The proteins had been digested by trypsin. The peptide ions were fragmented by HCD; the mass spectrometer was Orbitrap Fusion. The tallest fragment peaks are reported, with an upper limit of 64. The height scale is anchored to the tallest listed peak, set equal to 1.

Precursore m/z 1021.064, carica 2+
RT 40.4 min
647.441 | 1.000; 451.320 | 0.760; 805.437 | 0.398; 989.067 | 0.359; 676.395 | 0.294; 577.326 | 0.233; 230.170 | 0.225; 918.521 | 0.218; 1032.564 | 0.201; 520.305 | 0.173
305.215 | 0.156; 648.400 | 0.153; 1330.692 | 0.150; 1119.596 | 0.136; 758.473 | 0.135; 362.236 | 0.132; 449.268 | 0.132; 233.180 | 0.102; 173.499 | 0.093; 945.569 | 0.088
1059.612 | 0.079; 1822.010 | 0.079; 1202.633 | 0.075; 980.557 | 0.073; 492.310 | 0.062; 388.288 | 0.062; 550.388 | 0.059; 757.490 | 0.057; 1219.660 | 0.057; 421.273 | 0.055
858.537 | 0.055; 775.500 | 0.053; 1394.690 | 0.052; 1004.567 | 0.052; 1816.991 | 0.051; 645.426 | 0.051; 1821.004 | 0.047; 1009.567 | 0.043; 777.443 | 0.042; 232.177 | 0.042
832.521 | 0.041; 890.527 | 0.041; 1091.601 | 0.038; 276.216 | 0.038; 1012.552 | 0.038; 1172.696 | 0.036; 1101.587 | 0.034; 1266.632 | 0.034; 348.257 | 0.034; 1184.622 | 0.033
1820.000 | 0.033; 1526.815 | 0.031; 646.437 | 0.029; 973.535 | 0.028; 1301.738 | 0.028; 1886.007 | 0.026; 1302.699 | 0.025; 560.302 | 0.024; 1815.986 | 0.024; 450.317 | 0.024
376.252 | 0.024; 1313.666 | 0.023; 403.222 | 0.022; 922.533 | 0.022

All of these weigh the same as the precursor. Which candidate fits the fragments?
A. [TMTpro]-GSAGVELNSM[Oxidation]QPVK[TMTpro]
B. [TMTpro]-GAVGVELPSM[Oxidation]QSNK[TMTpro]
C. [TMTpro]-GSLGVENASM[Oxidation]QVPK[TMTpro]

[TMTpro]-GSAGVELNSM[Oxidation]QPVK[TMTpro] (A).

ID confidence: 0.99
Ions assigned: 451.320 [y1+], 550.388 [y2+], 647.441 [y3+], 775.500 [y4+], 922.533 [y5+], 1009.567 [y6+], 362.236 [b1+], 449.268 [b2+], 520.305 [b3+], 577.326 [b4+], 676.395 [b5+], 805.437 [b6+], 918.521 [b7+], 1032.564 [b8+], 1119.596 [b9+], 1266.632 [b10+], 1394.690 [b11+], 757.490 [y4-H2O+], 758.473 [y4-NH3+], 858.537 [y5-CH4SO+], 945.569 [y6-CH4SO+], 1059.612 [y7-CH4SO+], 1172.696 [y8-CH4SO+], 1219.660 [y8-NH3+], 1301.738 [y9-CH4SO+], 1101.587 [b9-H2O+], 1202.633 [b10-CH4SO+], 1330.692 [b11-CH4SO+], 1526.815 [b13-CH4SO+], 421.273 [a2+], 492.310 [a3+], 648.400 [a5+], 777.443 [a6+], 890.527 [a7+], 1004.567 [a8+], 1091.601 [a9+], 989.067 [parent-CH4SO++], 1012.552 [parent-NH3++], 305.215 [intact tag]